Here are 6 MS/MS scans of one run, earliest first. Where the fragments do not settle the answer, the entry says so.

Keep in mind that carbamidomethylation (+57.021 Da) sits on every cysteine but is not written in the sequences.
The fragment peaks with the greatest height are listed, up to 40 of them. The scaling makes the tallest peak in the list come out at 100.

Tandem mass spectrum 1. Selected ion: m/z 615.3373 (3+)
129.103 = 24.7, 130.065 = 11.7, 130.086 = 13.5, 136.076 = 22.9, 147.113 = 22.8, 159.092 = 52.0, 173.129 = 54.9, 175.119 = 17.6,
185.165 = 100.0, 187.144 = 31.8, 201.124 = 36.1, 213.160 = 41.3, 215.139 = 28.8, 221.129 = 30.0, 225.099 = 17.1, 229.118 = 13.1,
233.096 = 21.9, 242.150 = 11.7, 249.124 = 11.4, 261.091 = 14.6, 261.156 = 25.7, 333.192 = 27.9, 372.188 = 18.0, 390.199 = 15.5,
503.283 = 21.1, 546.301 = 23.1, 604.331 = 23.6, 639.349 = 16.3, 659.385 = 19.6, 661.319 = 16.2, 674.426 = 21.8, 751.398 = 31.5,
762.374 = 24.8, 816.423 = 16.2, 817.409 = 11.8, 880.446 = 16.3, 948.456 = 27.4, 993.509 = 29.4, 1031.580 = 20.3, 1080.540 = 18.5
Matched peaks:
129.10  y1-H2O
130.09  y1-NH3
147.11  y1
159.09  W immonium
185.17  a2
213.16  b2
333.19  y2
661.32  internal-PFETSV
816.42  y14++
993.51  y8
1080.54  y9
What it could be:
1. LVTLLSHSPFETSVWK (confidence 0.90)
PTMs: none
Chemical formula: C87H134N20O24
Precursor mass error: +1.1 ppm
Backbone bonds with an ion: 5 of 15
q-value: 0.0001
Residues the ladder does not order: L1-V2, T3-H7, P9-V14

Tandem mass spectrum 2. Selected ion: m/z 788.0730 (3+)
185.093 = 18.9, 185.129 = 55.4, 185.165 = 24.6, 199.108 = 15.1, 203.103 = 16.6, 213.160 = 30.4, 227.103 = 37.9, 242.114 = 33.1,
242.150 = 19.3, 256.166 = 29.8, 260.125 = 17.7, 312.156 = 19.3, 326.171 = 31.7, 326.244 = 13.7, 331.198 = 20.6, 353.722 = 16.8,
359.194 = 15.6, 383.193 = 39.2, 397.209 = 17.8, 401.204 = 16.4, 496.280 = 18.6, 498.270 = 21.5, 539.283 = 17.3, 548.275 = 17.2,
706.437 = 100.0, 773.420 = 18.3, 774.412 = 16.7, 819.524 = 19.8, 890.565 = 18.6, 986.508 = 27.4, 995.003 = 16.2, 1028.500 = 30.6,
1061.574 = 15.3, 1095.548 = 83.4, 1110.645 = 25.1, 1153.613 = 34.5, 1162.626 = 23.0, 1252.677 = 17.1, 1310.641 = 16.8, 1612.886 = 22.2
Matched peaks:
185.13  b2
242.15  internal-VAA
326.17  internal-PEV
383.19  b4-H2O
397.21  internal-PEVA
401.20  b4
496.28  b5-H2O
498.27  y4
539.28  internal-PEVAAA
548.28  y10++
1095.55  y10
1310.64  y12
What it could be:
1. ALESIPEVAAASQPTENGVGFFK (confidence 0.60)

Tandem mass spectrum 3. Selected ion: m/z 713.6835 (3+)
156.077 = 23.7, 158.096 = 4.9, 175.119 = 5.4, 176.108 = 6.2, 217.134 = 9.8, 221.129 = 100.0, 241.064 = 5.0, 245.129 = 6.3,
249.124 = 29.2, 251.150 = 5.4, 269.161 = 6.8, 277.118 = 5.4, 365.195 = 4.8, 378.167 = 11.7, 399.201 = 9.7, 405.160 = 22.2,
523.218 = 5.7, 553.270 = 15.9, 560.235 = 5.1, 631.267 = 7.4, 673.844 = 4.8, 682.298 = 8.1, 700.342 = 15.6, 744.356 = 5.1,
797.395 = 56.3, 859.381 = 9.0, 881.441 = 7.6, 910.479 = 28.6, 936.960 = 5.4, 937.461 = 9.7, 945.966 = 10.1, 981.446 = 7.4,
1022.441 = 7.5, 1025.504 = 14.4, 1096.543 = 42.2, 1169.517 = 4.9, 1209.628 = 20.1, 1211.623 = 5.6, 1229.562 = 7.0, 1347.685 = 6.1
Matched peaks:
175.12  y1
217.13  internal-PF-CO
221.13  a2
245.13  internal-PF
249.12  b2
251.15  internal-HI
277.12  internal-FE
365.20  internal-LNH
378.17  b3
399.20  y6++
553.27  y4
673.84  y11++
700.34  y5
797.40  y6
881.44  y15++
910.48  y7
936.96  y16-H2O++
937.46  y16-H2O++ iso1
945.97  y16++
1025.50  y8
1096.54  y9
1209.63  y10
1229.56  b11
What it could be:
1. TFEMGLNHIADLPFSQYR (confidence 0.99)
PTMs: none
Chemical formula: C97H143N25O28S
Precursor mass error: +1.5 ppm
Backbone bonds with an ion: 11 of 17
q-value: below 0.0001
Residues the ladder does not order: T1-F2, M4-N7, S15-Y17

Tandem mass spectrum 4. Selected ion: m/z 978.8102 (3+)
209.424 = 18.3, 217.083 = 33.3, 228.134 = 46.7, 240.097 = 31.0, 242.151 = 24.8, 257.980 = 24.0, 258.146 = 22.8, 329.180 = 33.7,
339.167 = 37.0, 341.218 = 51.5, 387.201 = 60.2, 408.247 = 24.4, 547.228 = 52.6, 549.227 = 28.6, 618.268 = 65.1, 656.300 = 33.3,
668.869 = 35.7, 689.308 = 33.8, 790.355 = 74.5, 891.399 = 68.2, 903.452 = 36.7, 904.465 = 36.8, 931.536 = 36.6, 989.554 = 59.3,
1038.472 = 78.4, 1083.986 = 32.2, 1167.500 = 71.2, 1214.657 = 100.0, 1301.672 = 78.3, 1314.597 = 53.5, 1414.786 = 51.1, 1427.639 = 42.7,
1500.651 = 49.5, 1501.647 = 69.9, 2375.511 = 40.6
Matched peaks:
228.13  b2
242.15  internal-AVA
258.15  internal-GLS
341.22  b3
387.20  y3
547.23  y4
618.27  y5
689.31  y6
790.36  y7
891.40  y8
931.54  b9
1038.47  y9
1167.50  y10
1314.60  y11
1500.65  y13
1501.65  y13 iso1
What it could be:
1. NLIPHGLSVMTTAVADFEFTTAACPDR (confidence 0.99)
PTMs: only the fixed ones
Chemical formula: C128H200N34O41S2
Precursor mass error: +1.2 ppm
Backbone bonds with an ion: 13 of 26
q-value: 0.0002
Residues the ladder does not order: N1-L2, P4-V9, M10-V14, A15-D16, P25-R27

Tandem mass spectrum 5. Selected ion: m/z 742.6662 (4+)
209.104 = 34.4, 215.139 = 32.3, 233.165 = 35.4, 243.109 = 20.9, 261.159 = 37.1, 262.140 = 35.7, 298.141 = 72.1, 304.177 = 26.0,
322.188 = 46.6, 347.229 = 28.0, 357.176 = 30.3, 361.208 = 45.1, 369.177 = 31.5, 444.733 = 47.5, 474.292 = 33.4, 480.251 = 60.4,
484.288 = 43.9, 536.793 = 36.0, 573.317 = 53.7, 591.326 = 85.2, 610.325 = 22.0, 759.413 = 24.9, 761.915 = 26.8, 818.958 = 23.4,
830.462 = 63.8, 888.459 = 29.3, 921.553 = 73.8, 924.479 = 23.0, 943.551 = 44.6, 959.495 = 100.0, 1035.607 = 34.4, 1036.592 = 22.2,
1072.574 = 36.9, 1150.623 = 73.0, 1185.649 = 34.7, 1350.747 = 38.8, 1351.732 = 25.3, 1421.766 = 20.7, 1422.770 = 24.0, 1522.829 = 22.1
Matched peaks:
209.10  b2
233.17  internal-IF-CO
261.16  internal-IF
298.14  internal-PAE
304.18  b3-H2O
322.19  b3
347.23  y3
369.18  internal-PAEA
444.73  b9++
480.25  b10++
484.29  y4
536.79  b11++
573.32  b6-H2O
591.33  b6
610.33  b12++
759.41  b8
761.92  y14++
888.46  b9
921.55  y8
959.50  b10
1072.57  b11
1150.62  y10
1350.75  y12
1421.77  y13
1422.77  y13 iso1
1522.83  y14
What it could be:
1. HALPATPAEAIFILTASIDNPNLIHSLK (confidence 0.99)
PTMs: none
Chemical formula: C136H219N35O39
Precursor mass error: +4.3 ppm
Backbone bonds with an ion: 15 of 27
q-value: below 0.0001
Residues the ladder does not order: H1-A2, P4-T6, P7-A8, S17-I18, D19-N20, P21-I24, S26-K28
Another precursor seems to contribute: TIGNAGLDISVNQLNEIIVDK (3+, m/z 742.74): b2 215.14, y2 262.14, y3 361.21, y4 474.29, y7 830.46, y8 943.55, y10 1185.65

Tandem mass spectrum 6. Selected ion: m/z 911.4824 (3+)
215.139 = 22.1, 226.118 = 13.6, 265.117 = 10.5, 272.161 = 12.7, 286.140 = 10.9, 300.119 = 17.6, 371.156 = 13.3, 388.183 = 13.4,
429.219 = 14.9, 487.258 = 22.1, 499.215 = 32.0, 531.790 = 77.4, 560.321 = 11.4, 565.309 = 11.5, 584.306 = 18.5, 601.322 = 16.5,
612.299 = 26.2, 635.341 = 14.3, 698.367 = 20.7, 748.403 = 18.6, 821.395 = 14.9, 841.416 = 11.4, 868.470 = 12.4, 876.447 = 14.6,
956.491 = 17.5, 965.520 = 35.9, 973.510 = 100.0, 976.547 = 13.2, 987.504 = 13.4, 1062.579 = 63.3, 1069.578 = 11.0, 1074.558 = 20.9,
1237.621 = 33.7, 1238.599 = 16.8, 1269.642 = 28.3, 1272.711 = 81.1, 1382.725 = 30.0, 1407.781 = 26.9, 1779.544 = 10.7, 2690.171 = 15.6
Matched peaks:
215.14  b2
272.16  internal-VTA
487.26  y8++
584.31  y5-NH3
601.32  b6
748.40  y6
876.45  y7
956.49  b9
973.51  y8
1069.58  b10
1074.56  y9
1237.62  y10
1269.64  b12
1382.73  b13
What it could be:
1. TIDVTAFAHLAELIYTPQFSPEIR (confidence 0.90)
PTMs: none
Chemical formula: C127H194N30O37
Precursor mass error: +1.2 ppm
Backbone bonds with an ion: 11 of 23
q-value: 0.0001
Residues the ladder does not order: T1-I2, D3-A6, F7-H9, A11-E12, F19-R24

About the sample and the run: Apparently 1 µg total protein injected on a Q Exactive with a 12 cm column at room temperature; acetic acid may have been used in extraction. Peptides were generated by digestion with trypsin. The experiment used HCD for fragmentation.